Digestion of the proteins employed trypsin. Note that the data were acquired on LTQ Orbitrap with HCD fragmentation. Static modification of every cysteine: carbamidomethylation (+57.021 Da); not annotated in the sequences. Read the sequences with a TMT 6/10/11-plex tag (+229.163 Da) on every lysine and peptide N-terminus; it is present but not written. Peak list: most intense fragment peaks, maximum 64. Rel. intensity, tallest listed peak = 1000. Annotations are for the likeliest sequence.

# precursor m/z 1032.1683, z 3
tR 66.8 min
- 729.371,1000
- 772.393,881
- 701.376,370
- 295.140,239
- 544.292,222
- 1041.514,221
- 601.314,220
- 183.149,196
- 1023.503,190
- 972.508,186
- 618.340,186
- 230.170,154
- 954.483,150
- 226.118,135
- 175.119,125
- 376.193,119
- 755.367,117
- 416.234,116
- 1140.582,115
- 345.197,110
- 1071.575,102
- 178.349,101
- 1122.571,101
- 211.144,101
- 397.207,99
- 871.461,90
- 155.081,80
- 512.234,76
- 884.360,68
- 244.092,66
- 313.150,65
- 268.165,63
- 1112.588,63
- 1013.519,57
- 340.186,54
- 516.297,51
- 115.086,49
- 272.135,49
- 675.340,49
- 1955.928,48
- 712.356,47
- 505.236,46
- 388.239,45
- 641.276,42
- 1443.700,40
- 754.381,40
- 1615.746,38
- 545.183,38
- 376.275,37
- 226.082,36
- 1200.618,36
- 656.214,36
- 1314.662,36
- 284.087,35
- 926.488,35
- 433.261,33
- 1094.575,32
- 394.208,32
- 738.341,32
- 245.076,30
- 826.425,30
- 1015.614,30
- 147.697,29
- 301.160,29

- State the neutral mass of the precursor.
  3093.483 Da, i.e. (m/z − 1.00728) × 3.

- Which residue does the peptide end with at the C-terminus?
  Residue: arginine (R).

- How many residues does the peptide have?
  Residue count: 27.

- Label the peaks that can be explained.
  internal PG: 155.08
y1: 175.12
internal PI-CO: 183.15
internal PI: 211.14
internal EN-H2O: 226.08
internal QP: 226.12
cleaved tag: 230.17
internal EN: 244.09
internal DE: 245.08
internal PGL: 268.17
y2-NH3: 272.14
internal PQS-H2O: 295.14
internal PQS: 313.15
internal PIE: 340.19
b1: 345.20
y3: 376.19
a2: 388.24
internal PIEG: 397.21
b2: 416.23
y4: 505.24
internal PIEGD: 512.23
a3: 516.30
b3: 544.29
b4: 601.31
internal PIEGDE: 641.28
y6: 675.34
a5: 701.38
b5: 729.37
y7-H2O: 754.38
y7-NH3: 755.37
y7: 772.39
b6: 826.43
y8: 871.46
a7: 926.49
b7: 954.48
y9: 972.51
a8: 1013.52
b8-H2O: 1023.50
b8: 1041.51
y10: 1071.58
a9: 1112.59
b9-H2O: 1122.57
b9: 1140.58
y11: 1200.62
y12: 1314.66
y13: 1443.70
y15: 1615.75

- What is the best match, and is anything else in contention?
  DAQGQPQSVPIEGDENEVTVPGLESNR, 0.90

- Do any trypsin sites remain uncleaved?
  There are none.

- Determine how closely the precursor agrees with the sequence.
  Calc. m/z 1032.1757, error -7.2 ppm.

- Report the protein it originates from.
  Tenascin XB (Tnxb, A0A5F8MPH8, Mus musculus), residues 1520 to 1546 (other genes whose proteins hold it: 1).